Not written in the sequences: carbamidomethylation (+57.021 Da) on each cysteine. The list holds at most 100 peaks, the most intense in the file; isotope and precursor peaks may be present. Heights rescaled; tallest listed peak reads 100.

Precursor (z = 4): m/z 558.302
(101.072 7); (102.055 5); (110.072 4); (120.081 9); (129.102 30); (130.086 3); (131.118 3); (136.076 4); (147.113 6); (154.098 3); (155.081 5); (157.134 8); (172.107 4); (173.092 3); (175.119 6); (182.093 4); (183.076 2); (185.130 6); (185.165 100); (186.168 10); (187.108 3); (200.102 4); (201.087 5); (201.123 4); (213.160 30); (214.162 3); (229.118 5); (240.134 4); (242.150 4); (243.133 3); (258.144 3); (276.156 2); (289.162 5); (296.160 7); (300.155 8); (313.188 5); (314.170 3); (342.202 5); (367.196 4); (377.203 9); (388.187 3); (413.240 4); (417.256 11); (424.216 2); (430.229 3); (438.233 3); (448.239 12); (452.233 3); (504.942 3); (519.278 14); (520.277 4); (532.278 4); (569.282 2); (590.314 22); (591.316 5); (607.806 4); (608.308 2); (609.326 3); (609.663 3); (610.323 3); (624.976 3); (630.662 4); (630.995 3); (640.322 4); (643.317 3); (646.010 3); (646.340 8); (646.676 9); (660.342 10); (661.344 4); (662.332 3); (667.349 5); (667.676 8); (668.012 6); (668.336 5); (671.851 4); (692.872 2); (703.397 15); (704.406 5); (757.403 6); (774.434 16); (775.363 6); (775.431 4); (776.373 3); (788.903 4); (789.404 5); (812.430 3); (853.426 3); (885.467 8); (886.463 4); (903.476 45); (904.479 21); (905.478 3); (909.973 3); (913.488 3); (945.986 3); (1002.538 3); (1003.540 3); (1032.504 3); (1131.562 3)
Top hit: VLQALEGLKM[Oxidation]VEKDQDGGRK [confident]
Matched intensity: 57%; Protein match: Small ribosomal subunit protein eS19 (RPS19, P39019); Residues: 103-122; Organism: Homo sapiens; Stretches of unproven order: V1-L2, G7-M10, G17-R19
Marked peaks:
a(2)	185.165
y(8)	903.476
b(2)	213.160
y(1)-H2O	129.102
y(8) M+1	904.479
y(4)	417.256
y(6)	660.342
a(2) M+1	186.168
LEG internal	300.155
ALE-H2O internal	296.160
imm(Q)	101.072
y(7)	775.363
y(1)	147.113
LQA internal	313.188
imm(E)	102.055
y(14)(2+) M+1	789.404
VE internal	229.118
LQ internal	242.150
y(3)-NH3(2+)	172.107
QA internal	200.102
VE-CO internal	201.123
y(17)(3+)	630.662
y(6) M+1	661.344
LEGL internal	413.240
y(14)(2+)	788.903
y(5)	532.278
EK-H2O internal	240.134
y(9)	1032.504
y(15)(2+)	853.426
y(8)(2+)	452.233
y(1)-NH3	130.086
y(8) M+2	905.478
y(7) M+1	776.373
LE internal	243.133
y(17)(3+) M+1	630.995
EK internal	258.144
y(6)-NH3	643.317
y(16)(2+)	909.973
b(2) M+1	214.162
y(10)	1131.562
y(7)(2+)	388.187
ALE internal	314.170
y(15)(3+)	569.282

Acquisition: The origin of the sample is Homo sapiens. The sample: material: primary fibroblasts; treatment: untreated control; extract: nuclear protein fraction; method: LC-MS/MS Q Exactive, data-dependent, label-free. Protease for the digest: trypsin. Which fragmentation method? HCD.